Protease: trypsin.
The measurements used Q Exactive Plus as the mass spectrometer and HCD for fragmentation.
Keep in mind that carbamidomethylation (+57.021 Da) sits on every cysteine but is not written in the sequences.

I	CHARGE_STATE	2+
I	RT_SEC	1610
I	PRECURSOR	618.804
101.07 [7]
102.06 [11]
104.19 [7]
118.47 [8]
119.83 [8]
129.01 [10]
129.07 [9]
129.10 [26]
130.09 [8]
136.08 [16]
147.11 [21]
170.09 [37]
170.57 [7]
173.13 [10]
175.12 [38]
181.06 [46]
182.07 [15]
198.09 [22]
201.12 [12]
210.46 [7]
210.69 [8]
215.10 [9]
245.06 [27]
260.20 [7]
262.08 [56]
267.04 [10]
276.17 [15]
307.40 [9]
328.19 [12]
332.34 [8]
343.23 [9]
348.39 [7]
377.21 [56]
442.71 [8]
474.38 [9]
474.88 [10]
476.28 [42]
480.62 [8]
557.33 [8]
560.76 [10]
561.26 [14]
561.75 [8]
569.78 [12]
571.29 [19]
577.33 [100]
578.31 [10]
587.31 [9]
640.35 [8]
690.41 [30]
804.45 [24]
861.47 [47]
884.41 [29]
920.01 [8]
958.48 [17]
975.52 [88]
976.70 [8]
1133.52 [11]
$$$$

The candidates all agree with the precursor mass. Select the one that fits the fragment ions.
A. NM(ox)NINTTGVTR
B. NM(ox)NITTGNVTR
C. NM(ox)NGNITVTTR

NM(ox)NGNITVTTR, option C. A count of matched b and y ions gives 5 for A, 5 for B and 10 for C.

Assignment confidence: 0.99
Marked peaks: 173.13 (int. TV-28); 175.12 (y(1)); 198.09 (b(2)-64); 201.12 (int. TV); 245.06 (b(2)-17); 262.08 (b(2)); 276.17 (y(2)); 377.21 (y(3)); 476.28 (y(4)); 577.33 (y(5)); 690.41 (y(6)); 804.45 (y(7)); 861.47 (y(8)); 975.52 (y(9))